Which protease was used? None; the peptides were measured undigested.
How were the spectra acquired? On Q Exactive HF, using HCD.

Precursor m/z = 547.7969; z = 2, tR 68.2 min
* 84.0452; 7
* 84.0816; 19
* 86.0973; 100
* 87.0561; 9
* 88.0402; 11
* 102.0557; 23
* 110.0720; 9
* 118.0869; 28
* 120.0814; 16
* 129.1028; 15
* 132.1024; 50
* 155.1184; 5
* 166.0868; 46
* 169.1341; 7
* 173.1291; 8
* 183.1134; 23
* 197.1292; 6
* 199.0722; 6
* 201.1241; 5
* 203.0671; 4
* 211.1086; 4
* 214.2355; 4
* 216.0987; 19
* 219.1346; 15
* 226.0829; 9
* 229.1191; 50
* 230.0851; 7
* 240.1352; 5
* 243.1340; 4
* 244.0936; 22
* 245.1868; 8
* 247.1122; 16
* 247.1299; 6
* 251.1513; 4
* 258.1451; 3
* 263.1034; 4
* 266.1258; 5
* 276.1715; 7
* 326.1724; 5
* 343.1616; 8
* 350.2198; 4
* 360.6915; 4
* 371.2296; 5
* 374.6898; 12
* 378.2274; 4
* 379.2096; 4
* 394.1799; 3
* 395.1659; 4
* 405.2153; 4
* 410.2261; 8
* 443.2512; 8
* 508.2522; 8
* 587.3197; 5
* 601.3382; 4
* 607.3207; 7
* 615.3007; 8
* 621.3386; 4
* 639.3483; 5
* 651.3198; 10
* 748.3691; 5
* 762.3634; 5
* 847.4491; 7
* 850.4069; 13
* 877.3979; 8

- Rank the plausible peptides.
  - NEVLHQELL - 99%

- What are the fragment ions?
  84.05 immonium E-18
86.10 immonium L/I
87.06 a1
102.06 immonium E
110.07 immonium H
132.10 y1
216.10 a2
226.08 b2-18
244.09 b2
245.19 y2
343.16 b3
350.22 int. VLH
379.21 int. LHQ
395.17 int. HQE
508.25 int. LHQE
621.34 y5-18
639.35 y5
850.41 b7
Another precursor seems to contribute: VM(ox)FKEPVEV, charge 2, m/z 547.29; its peaks: y1 118.09, b2 247.11, y2 247.13, b3 394.18, y4 443.25, b5 651.32, b6 748.37